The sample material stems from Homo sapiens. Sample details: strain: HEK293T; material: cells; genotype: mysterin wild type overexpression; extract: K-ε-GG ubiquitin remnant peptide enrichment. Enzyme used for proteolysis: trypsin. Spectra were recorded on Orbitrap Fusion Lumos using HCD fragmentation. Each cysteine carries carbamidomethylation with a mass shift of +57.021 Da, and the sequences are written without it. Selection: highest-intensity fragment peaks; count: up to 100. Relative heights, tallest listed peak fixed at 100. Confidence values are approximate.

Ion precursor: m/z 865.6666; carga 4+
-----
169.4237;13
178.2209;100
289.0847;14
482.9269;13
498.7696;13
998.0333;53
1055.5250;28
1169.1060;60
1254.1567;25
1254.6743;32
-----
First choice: (ac)-MDSSSSSSAAGLGAVDPQLQHFIEVETQK(gg)QR [0.60]
Neutral mass: 3458.637 Da
Ions assigned: y15++ at 998.0333, y16++ at 1055.5250, y19++ at 1169.1060, y21++ at 1254.1567, b2+ at 289.0847